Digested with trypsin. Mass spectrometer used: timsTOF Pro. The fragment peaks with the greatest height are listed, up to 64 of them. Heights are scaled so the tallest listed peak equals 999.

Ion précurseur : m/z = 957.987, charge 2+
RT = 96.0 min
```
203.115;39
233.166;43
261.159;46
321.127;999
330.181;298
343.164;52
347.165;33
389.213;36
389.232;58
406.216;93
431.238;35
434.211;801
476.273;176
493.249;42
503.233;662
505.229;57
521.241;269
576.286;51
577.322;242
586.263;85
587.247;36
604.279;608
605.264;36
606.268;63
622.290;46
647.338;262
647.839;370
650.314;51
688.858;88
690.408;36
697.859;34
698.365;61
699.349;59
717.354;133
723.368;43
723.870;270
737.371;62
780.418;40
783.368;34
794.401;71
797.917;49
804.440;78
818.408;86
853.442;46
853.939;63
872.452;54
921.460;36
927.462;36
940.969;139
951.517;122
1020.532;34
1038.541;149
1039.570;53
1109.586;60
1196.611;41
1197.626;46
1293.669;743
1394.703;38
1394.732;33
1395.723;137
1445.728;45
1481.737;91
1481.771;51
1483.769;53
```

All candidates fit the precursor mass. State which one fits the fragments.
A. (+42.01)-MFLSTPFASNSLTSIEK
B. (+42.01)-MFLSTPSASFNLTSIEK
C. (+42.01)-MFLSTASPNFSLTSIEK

Candidate B: (+42.01)-MFLSTPSASFNLTSIEK. Matched b and y ions: 15 for A, 19 for B and 15 for C.

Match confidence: high, 99%
Ion assignments: 389.232 -> y3 | 476.273 -> y4 | 577.322 -> y5 | 690.408 -> y6 | 804.440 -> y7 | 951.517 -> y8 | 1038.541 -> y9 | 1109.586 -> y10 | 1196.611 -> y11 | 1293.669 -> y12 | 647.338 -> y12++ | 1394.703 -> y13 | 697.859 -> y13++ | 1481.737 -> y14 | 797.917 -> y15++ | 321.127 -> b2 | 434.211 -> b3 | 521.241 -> b4 | 622.290 -> b5 | 1020.532 -> y9-H2O | 688.858 -> y13-H2O++ | 503.233 -> b4-H2O | 604.279 -> b5-H2O | 406.216 -> a3 | 493.249 -> a4 | 233.166 -> internal FL-CO | 261.159 -> internal FL | 343.164 -> internal PSAS | 647.839 -> y12++ M+1